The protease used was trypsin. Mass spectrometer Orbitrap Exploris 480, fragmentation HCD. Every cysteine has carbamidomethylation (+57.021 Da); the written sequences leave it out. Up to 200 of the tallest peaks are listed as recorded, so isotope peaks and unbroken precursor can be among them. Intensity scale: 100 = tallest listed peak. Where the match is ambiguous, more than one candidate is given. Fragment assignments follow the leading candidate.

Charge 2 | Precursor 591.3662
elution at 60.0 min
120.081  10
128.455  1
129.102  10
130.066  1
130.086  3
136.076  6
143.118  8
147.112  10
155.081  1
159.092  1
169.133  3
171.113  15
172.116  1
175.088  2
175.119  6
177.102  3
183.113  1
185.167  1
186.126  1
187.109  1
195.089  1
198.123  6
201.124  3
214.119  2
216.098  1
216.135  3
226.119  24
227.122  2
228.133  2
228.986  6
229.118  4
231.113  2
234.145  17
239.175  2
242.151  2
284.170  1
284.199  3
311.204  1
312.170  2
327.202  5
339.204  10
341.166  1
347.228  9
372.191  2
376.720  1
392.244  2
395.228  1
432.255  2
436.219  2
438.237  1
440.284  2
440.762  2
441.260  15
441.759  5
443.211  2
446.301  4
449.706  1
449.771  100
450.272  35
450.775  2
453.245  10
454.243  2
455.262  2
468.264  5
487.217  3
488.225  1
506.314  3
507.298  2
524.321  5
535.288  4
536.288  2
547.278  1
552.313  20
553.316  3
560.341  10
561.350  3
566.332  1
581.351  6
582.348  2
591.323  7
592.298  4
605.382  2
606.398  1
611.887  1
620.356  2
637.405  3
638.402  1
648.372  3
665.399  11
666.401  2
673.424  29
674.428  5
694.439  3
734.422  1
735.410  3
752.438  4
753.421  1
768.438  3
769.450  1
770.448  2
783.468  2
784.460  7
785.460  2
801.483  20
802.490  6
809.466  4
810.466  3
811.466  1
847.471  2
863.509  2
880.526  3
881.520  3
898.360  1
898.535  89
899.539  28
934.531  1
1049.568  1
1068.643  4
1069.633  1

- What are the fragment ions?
  449.771: y8++ | 898.535: y8 | 450.272: y8++ isotope | 673.424: y6 | 899.539: y8 isotope | 226.119: PQ internal | 552.313: PQLNV internal | 801.483: y7 | 234.145: y2 | 441.260: y8-NH3++ | 171.113: b2 | 665.399: PQLNVL internal | 147.112: y1 | 129.102: y1-H2O | 339.204: IPQ internal | 560.341: y5 | 453.245: PQLN internal | 347.228: y3 | 143.118: a2 | 784.460: y7-NH3 | 198.123: PQ-CO internal | 802.490: y7 isotope | 674.428: y6 isotope | 441.759: y8-NH3++ isotope | 327.202: LNV internal | 1068.643: y10 | 446.301: y4 | 506.314: y9++ | 130.086: y1-NH3 | 216.135: y2-H2O | 284.199: b3 | 201.124: LS internal | 880.526: y8-H2O | 553.316: PQLNV internal isotope | 440.762: y8-H2O++ | 228.133: LN internal | 783.468: y7-H2O | 666.401: PQLNVL internal isotope | 785.460: y7-NH3 isotope | 450.775: y8++ 2nd isotope | 455.262: QLNV internal | 227.122: PQ internal isotope | 242.151: QL internal | 392.244: y7-H2O++ | 214.119: NV internal | 440.284: LNVL internal | 172.116: b2 isotope | 183.113: LS-H2O internal

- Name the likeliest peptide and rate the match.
  LGIPQLNVLSK (99%)

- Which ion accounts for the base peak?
  m/z 449.771 is labelled y8++, which refers to the last 8 residues (PQLNVLSK), charge 2+.